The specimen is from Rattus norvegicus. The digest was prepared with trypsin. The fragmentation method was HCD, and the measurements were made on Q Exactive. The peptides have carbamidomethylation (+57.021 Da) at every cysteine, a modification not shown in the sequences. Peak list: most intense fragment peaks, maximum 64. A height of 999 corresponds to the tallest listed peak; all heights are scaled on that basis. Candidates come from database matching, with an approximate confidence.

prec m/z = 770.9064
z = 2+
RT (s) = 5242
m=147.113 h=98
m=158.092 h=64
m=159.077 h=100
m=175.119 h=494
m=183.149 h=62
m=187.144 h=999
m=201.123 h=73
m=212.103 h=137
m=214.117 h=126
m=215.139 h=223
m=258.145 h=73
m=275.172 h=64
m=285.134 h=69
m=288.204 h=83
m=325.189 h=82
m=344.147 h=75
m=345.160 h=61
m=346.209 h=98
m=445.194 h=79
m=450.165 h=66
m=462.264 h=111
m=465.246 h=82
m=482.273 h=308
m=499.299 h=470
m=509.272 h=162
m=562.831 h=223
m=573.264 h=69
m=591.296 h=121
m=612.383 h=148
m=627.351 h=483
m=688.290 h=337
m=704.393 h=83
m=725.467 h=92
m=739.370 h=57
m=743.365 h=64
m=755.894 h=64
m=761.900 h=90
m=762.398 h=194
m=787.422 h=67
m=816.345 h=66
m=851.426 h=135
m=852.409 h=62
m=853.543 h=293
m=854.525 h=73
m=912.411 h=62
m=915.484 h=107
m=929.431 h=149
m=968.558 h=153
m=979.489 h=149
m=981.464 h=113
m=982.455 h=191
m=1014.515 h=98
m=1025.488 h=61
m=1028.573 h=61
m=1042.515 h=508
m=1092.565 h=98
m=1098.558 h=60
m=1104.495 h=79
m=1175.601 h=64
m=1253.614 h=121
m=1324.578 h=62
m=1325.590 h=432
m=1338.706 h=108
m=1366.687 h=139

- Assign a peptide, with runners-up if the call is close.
  1. SAEERDQLLPNLR | 0.99

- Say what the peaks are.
  158.092 y1-NH3; 159.077 b2; 175.119 y1; 212.103 int(PN); 288.204 y2; 325.189 int(LPN); 482.273 y4-NH3; 499.299 y4; 562.831 y9^2; 573.264 b5; 612.383 y5; 627.351 y10^2; 688.290 b6; 725.467 y6; 761.900 prec-H2O^2; 762.398 prec-NH3^2; 816.345 b7; 912.411 b8-NH3; 929.431 b8; 968.558 y8; 1014.515 a9; 1025.488 b9-NH3; 1042.515 b9; 1253.614 b11; 1338.706 a12; 1366.687 b12

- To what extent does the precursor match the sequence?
  The calculated m/z comes out at 770.9075, for an error of -1.5 ppm.

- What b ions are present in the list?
  b2, b5, b6, b7, b8, b9, b11 and b12.

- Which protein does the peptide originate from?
  Pterin-4-alpha-carbinolamine dehydratase (Pcbd1, P61459), residues 9 to 21.